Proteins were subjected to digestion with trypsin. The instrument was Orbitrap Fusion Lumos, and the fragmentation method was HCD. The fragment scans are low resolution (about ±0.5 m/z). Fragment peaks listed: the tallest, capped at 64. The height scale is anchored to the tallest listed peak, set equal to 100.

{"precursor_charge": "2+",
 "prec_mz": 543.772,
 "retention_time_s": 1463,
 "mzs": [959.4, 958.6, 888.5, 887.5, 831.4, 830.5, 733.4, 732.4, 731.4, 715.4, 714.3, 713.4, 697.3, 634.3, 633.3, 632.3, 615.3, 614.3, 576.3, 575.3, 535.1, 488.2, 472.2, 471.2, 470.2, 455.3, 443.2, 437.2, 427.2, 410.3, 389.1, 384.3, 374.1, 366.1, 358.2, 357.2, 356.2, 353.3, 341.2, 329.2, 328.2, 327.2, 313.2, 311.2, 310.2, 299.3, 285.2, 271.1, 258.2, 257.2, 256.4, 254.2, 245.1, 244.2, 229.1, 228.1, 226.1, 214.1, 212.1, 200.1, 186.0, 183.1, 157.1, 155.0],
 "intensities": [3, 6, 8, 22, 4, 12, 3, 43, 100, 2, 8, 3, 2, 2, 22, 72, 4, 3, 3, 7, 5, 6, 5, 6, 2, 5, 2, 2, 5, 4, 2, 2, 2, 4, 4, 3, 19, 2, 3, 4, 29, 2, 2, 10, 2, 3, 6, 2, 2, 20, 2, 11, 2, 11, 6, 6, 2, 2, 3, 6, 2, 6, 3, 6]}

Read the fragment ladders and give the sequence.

The 2+ precursor at m/z 543.772 corresponds to a neutral mass of 1085.529 Da.

y ladder (C-terminus first), start = water + proton (19.018):
y2 244.2: +225.2 = a gap that could be K/Q + P
y3 358.2: +114.0 = N
y4 472.2: +114.0 = N
y5 575.3: +103.1 = C
y6 632.3: +57.0 = G
y7 731.4: +99.1 = V
y8 830.5: +99.1 = V
y9 887.5: +57.0 = G
y10 958.6: +71.1 = A
Mass difference, last y ion to MH+: 127.9 = a gap that could be K/Q, or A + G

We read the b series from the N-terminus, starting from a proton (1.007):
b ion 200.1: +199.1 = a gap that could be A + K/Q
b ion 257.2: +57.1 = G
b ion 356.2: +99.0 = V
b ion 615.3: +259.1 = a gap that could be C(+57.02) + V, or K/Q + M

From these steps alone: <127.9>AGVVGCNN<225.2>.

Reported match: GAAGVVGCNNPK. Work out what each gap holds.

- GA: calculated 128.059, observed 127.9
- PK: calculated 225.148, observed 225.2
Peptide mass: 1085.529 Da (calculated).

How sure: 99%
Fragment ions:
200.1: b3
226.1: y2-18
244.2: y2
257.2: b4
328.2: a5
341.2: y3-17
356.2: b5
357.2: b5 M+1
358.2: y3
427.2: a6
437.2: b6-18
472.2: y4
575.3: y5
576.3: y5 M+1
614.3: y6-18
615.3: b8
632.3: y6
633.3: y6 M+1
713.4: y7-18
714.3: y7-17
715.4: y7-17 M+1
731.4: y7
732.4: y7 M+1
830.5: y8
831.4: y8 M+1
887.5: y9
888.5: y9 M+1
958.6: y10
959.4: y10 M+1